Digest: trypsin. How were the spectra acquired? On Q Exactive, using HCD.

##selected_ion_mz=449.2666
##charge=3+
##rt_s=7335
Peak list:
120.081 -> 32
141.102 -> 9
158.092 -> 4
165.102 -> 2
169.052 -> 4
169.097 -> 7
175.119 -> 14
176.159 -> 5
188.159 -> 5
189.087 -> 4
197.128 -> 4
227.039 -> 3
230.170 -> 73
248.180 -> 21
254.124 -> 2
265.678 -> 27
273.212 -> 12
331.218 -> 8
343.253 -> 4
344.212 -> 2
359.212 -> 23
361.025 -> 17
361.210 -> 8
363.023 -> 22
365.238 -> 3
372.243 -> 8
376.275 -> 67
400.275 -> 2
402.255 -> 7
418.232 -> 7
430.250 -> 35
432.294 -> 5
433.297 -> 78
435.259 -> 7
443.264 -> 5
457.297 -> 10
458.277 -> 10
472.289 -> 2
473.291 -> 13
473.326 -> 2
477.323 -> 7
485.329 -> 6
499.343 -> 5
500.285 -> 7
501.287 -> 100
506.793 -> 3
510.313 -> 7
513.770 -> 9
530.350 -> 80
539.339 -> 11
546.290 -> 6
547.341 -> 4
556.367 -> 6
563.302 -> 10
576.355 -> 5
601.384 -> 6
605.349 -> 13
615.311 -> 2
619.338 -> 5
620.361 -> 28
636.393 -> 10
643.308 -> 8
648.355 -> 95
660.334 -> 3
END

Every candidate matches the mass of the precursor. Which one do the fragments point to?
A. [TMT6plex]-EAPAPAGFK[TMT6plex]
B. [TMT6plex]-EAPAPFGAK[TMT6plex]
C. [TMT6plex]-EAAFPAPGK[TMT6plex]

[TMT6plex]-EAAFPAPGK[TMT6plex], labeled C. Matching b and y ions: 3 for A, 3 for B and 9 for C.

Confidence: 0.99
What each peak is: 120.081 imm F, 141.102 int PA-CO, 169.097 int PA, 230.170 whole tag, 265.678 y3(2+), 331.218 a1, 359.212 b1, 376.275 y1, 402.255 a2, 430.250 b2, 433.297 y2, 443.264 parent-H2O(3+), 473.291 a3, 501.287 b3, 530.350 y3, 601.384 y4, 620.361 a4, 648.355 b4